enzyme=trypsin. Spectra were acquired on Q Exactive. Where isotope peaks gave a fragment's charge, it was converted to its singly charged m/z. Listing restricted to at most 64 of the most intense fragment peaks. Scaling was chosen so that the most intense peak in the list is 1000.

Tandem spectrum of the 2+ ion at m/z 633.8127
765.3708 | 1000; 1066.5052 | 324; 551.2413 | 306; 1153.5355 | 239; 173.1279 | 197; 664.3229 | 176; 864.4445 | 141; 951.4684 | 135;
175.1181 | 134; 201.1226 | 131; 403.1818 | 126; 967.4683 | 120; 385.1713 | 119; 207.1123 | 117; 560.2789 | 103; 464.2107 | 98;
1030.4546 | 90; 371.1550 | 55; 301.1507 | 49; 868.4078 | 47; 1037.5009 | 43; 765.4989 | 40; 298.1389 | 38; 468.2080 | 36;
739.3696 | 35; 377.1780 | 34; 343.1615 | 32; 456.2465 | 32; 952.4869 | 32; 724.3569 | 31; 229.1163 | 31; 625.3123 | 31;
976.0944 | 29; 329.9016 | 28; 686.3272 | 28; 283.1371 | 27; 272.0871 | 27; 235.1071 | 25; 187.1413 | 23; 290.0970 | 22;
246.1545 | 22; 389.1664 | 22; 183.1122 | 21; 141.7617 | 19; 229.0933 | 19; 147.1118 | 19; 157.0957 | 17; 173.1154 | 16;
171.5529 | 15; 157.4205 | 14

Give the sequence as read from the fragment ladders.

Neutral precursor mass: 1265.611 Da, from m/z 633.8127 at charge 2+.

y ions read from the C-terminal end; the starting point is water plus a proton (19.018):
y1 175.1181: +156.1003 = R
y3 377.1780: +202.0599 = perhaps A + M, or C + V, or D + S (order unknown)
y4 464.2107: +87.0327 = S
y5 551.2413: +87.0306 = S
y6 664.3229: +113.0816 = L/I
y7 765.3708: +101.0479 = T
y8 864.4445: +99.0737 = V
y9 951.4684: +87.0239 = S
y10 1066.5052: +115.0368 = D
y11 1153.5355: +87.0303 = S
The whole peptide (MH+) lies 113.08 above the last y ion, matching L/I

Reading from the N-terminal end, the b series starts at a proton (1.007):
b2 201.1226: +200.1153 = perhaps L/I + S, or T + V (order unknown)
b4 403.1818: +202.0592 = perhaps A + M, or C + V, or D + S (order unknown)

Combined: LSDSVTLSS<gap 202.0599>R. These steps give only the mass of each gap. I and L are not distinguished.

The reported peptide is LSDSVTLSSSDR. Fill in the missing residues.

202.0599 Da is SD, whose residues add up to 202.059.
Its calculated mass is 1265.610 Da, and the precursor gives 1265.611.

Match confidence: 99%
Fragment ions:
* 173.13 = a2
* 175.12 = y1
* 183.11 = b2-H2O
* 201.12 = b2
* 272.09 = int(SDS-H2O)
* 290.10 = int(SDS)
* 298.14 = b3-H2O
* 377.18 = y3
* 385.17 = b4-H2O
* 389.17 = int(SDSV)
* 403.18 = b4
* 464.21 = y4
* 551.24 = y5
* 664.32 = y6
* 765.37 = y7
* 864.44 = y8
* 951.47 = y9
* 1066.51 = y10
* 1153.54 = y11